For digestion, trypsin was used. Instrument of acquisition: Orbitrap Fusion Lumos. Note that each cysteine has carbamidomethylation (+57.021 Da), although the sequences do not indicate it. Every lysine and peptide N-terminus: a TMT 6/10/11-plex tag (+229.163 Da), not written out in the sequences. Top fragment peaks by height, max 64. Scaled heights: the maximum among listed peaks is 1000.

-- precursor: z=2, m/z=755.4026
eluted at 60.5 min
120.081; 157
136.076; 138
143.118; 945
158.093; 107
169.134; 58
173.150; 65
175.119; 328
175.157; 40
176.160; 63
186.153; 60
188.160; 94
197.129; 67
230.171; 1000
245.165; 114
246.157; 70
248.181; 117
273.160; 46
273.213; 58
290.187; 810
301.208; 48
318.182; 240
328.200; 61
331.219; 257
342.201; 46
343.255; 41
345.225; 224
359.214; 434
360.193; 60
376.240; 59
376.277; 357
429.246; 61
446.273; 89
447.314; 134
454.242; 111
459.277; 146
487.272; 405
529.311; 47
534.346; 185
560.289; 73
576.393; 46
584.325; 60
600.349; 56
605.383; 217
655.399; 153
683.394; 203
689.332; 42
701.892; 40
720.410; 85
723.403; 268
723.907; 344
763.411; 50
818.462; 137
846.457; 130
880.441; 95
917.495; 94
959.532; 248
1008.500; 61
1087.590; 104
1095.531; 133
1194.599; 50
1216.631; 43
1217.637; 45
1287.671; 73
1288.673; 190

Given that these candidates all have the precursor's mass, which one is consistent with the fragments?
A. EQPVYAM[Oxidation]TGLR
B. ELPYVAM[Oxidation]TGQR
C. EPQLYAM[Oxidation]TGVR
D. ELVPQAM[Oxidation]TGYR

Option A, EQPVYAM[Oxidation]TGLR.

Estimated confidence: 0.99
Peaks accounted for:
tag ion	230.171
b1	359.214
b2	487.272
parent-CH4SO++ 13C	723.907
y1	175.119
parent-CH4SO++	723.403
a1	331.219
y9-CH4SO	959.532
y3	345.225
b4	683.394
a4	655.399
a2	459.277
Y immonium	136.076
a5	818.462
b5	846.457
y1-NH3	158.093
y10-CH4SO	1087.590
b6	917.495
y4	446.273
y3-NH3	328.200
y4-NH3	429.246
internal PVY	360.193
b3	584.325
y6-CH4SO	600.349
y7-CH4SO	763.411
y5-CH4SO	529.311